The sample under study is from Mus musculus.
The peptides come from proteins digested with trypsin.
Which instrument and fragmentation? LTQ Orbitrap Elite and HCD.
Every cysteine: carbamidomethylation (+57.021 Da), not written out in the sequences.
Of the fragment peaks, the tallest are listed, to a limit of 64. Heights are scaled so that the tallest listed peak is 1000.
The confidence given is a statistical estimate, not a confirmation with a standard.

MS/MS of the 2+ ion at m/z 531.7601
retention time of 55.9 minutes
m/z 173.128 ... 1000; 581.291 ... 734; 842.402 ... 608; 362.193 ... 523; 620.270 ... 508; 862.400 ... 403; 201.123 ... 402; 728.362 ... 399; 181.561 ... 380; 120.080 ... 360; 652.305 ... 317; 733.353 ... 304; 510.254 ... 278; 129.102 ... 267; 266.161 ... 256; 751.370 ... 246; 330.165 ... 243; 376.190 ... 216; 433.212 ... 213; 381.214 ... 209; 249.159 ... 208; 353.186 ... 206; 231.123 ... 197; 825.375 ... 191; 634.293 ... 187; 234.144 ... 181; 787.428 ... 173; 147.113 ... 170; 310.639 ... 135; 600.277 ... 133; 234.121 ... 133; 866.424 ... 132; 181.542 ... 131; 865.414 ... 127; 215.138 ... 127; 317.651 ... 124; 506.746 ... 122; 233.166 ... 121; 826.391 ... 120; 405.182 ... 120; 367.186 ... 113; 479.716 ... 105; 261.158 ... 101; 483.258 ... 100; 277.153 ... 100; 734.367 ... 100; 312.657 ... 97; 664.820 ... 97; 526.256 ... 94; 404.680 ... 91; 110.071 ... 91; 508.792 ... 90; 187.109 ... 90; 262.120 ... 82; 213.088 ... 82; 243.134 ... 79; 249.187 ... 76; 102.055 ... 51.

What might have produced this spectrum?
SIELPM[Oxidation]DNK
Assignment confidence: 0.95
Not ruled out: SIELP[Oxidation]MDNK (0.05)
The site of the modification is ambiguous.

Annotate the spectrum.
imm. E: 102.055
y1-H2O+: 129.102
y1+: 147.113
a2+: 173.128
b2+: 201.123
y2+: 261.158
y5++: 310.639
b3+: 330.165
y6++: 367.186
y5+: 620.270
y6+: 733.353
y7+: 862.400